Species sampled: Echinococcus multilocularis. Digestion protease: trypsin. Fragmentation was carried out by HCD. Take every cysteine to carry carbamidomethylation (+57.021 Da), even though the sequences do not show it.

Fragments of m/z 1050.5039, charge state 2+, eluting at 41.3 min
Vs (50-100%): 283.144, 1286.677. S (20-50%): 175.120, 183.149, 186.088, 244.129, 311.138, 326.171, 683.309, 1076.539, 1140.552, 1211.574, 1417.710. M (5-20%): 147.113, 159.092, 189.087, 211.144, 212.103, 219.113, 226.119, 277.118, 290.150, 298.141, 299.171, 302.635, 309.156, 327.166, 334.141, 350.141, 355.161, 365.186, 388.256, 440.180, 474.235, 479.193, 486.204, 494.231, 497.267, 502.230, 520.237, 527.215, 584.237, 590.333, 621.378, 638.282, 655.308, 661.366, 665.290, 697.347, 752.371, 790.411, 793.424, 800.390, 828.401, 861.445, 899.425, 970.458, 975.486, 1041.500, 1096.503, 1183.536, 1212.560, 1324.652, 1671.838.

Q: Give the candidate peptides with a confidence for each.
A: {"YFESGVMPITNAEAMAAAVK": "90%"}

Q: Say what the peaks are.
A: 147.113: y1, 226.119: int. SGV-H2O, 244.129: int. SGV, 283.144: a2, 311.138: b2, 388.256: y4, 440.180: b3, 497.267: int. PITNA, 527.215: b4, 584.237: b5, 590.333: y6, 655.308: a6, 661.366: y7, 665.290: b6-H2O, 683.309: b6, 790.411: y8, 861.445: y9, 975.486: y10, 1041.500: prec-H2O^2+, 1076.539: y11, 1286.677: y13, 1417.710: y14

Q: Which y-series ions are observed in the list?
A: y1, y4, y6, y7, y8, y9, y10, y11, y13 and y14.

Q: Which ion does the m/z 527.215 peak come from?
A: The signal at m/z 527.215 is annotated b4: the first 4 residues (YFES), charge 1+.